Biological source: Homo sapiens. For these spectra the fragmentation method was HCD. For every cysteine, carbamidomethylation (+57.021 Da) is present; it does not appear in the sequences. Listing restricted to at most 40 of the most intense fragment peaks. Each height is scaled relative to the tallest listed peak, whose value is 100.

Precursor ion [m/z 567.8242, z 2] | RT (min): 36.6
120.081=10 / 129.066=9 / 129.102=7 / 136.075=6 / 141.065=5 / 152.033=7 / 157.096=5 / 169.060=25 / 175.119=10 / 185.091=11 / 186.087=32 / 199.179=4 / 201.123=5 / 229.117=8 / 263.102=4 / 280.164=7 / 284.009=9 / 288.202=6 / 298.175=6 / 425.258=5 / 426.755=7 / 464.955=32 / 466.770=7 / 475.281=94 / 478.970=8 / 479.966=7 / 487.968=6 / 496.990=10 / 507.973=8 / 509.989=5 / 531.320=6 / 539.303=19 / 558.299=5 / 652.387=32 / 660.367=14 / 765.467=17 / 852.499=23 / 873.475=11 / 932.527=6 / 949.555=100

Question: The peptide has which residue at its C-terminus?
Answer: Arginine, written R.

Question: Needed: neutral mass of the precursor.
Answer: Multiplying (m/z − 1.00728) by 2 gives a neutral mass of 1133.634 Da.

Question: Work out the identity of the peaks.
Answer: {"internal-PS-CO": 157.096, "b2-NH3": 169.060, "y1": 175.119, "internal-PS": 185.091, "b2": 186.087, "internal-SI": 201.123, "internal-PSI-H2O": 280.164, "y2": 288.202, "internal-PSI": 298.175, "y3": 425.258, "y7++": 426.755, "y8-NH3++": 466.770, "y8++": 475.281, "y4": 539.303, "y5": 652.387, "y6": 765.467, "y7": 852.499, "y8-NH3": 932.527, "y8": 949.555}

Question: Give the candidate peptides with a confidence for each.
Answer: GQPSIINHIR (confidence 0.99)

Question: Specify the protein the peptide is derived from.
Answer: BTB/POZ domain-containing protein 9 (BTBD9, Q96Q07), residues 327 to 336.

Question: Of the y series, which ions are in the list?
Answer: y1, y2, y3, y4, y5, y6, y7 and y8.

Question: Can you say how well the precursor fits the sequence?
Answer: The m/z calculates to 567.8225, so the error is +2.9 ppm.

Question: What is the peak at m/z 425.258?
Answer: The annotation at m/z 425.258 is y3, which stands for the last 3 residues (HIR), charge 1+.